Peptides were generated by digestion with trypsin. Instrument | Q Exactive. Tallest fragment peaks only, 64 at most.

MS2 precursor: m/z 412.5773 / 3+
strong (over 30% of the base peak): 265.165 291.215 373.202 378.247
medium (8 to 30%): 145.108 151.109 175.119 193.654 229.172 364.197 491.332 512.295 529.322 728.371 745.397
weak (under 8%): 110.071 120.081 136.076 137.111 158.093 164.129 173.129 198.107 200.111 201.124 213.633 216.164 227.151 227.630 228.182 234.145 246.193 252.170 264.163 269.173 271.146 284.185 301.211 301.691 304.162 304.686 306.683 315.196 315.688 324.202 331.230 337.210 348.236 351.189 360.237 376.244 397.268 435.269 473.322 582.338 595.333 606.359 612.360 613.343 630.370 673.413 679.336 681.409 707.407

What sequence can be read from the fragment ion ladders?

Since the precursor at m/z 412.5773 has charge 3+, its neutral mass is 1234.710 Da.

y ions in order from the C-terminus, measured from water plus a proton (19.018):
y1 291.215: +272.197 = K(+144.10)
y2 378.247: +87.032 = S
y3 491.332: +113.085 = L/I
y4 606.359: +115.027 = D
y5 707.407: +101.048 = T
Whole peptide (MH+) minus the last y ion: 528.31 = a gap, not read here

For the b series, read from the N-terminus and start from a proton (1.007):
b1 301.211: +300.204 = R with the terminal +144.10
b3 529.322: +228.111 = maybe D + L/I, or E + V, or M + P; order not shown
b4 630.370: +101.048 = T
b5 745.397: +115.027 = D
Delta mass, final b ion to full peptide (MH+ minus water): 472.31 = a gap, not read here

Putting the steps together: [+144.1021]-R[228.111]TDLSK[+144.1021]. This is not a full sequence. I and L are not distinguished.

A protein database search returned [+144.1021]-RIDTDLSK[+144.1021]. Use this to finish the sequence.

ID weighs 228.111, for the gap of 228.111.
Whole peptide: calculated 1234.712 Da, measured 1234.710.

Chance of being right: 0.99
Interpreted peaks:
291.215	y(1)
378.247	y(2)
491.332	y(3)
606.359	y(4)
707.407	y(5)
301.211	b(1)
151.109	b(1)^2
529.322	b(3)
265.165	b(3)^2
630.370	b(4)
315.688	b(4)^2
745.397	b(5)
373.202	b(5)^2
360.237	y(2)-H2O
473.322	y(3)-H2O
397.268	b(2)-NH3
512.295	b(3)-NH3
612.360	b(4)-H2O
613.343	b(4)-NH3
306.683	b(4)-H2O^2
728.371	b(5)-NH3
364.197	b(5)-H2O^2
173.129	internal LS-CO
201.124	internal LS
145.108	cleaved tag